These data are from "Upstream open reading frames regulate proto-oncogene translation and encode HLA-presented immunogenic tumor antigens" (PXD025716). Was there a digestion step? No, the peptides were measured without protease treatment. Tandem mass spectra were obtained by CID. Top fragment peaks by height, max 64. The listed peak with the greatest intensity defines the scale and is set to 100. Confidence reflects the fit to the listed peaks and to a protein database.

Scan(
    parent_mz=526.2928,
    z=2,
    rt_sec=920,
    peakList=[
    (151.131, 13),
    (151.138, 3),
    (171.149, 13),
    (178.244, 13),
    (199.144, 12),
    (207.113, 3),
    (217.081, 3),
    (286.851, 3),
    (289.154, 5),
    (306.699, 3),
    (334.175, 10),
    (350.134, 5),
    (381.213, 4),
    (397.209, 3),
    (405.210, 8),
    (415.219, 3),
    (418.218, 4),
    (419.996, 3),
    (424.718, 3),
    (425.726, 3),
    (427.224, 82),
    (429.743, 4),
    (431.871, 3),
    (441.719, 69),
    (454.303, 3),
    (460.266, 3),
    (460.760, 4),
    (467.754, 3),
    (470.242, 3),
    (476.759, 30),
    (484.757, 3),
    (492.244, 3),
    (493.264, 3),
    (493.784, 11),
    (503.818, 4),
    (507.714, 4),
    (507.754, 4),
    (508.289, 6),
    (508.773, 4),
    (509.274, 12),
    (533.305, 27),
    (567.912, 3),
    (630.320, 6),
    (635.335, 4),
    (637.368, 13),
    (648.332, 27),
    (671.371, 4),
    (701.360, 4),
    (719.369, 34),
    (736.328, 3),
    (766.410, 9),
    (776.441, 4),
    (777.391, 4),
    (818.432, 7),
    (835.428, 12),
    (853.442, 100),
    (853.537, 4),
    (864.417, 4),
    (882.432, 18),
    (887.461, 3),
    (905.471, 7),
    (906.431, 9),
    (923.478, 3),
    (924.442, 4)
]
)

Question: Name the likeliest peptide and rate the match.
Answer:
1. VVSEKQFSK [99%]

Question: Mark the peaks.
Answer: 381.213 [y3 +FSK], 509.274 [y4 +Q], 637.368 [y5 +K], 766.410 [y6 +E], 853.442 [y7 +S], 427.224 [y7++], 476.759 [y8++ +V], 199.144 [b2 +VV], 415.219 [b4 +SE], 671.371 [b6 +KQ], 905.471 [b8 +FS], 492.244 [y4-NH3], 835.428 [y7-H2O], 418.218 [y7-H2O++], 467.754 [y8-H2O++], 397.209 [b4-H2O], 887.461 [b8-H2O], 171.149 [a2], 217.081 [internal-SE]
Likely also present: GLYADTREK (2+), giving 334.175 [b3], 405.210 [b4], 533.305 [y4], 648.332 [y5], 719.369 [y6], 777.391 [b7], 882.432 [y7], 906.431 [b8]